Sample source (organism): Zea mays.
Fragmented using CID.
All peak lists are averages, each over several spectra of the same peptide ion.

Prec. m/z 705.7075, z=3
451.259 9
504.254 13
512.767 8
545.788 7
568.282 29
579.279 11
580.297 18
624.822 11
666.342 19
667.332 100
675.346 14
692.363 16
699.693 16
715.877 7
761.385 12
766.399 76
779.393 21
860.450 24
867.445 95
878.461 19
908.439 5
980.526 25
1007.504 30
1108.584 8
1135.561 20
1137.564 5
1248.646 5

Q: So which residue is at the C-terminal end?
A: R, that is, arginine.

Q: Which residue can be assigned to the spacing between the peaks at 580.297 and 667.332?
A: Delta = 87.035; match: serine (S) (residue mass 87.032).

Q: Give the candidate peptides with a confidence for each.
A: VNVHELSVEQLTVSEYLR
Confidence in the match: very strong, 99%
Could also be: nothing close

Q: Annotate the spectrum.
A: y3 (451.259) | y4 (580.297) | y5 (667.332) | y6 (766.399) | y7 (867.445) | y8 (980.526) | y9 (1108.584) | b5 (579.279) | b6 (692.363) | b7 (779.393) | b8 (878.461) | b9 (1007.504) | b9++ (504.254) | b10 (1135.561) | b10++ (568.282) | b11 (1248.646) | b11++ (624.822) | b12++ (675.346) | y9-H2O++ (545.788) | b7-H2O (761.385) | b8-H2O (860.450) | b12-H2O++ (666.342) | b13-H2O++ (715.877) | prec-H2O+++ (699.693)

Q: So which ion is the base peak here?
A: Assignment for m/z 667.332: y5, i.e. the last 5 residues (SEYLR), charge 1+.

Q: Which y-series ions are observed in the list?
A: y3, y4, y5, y6, y7, y8 and y9.

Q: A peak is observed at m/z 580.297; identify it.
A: The ion at m/z 580.297 is y4, corresponding to the last 4 residues (EYLR), charge 1+.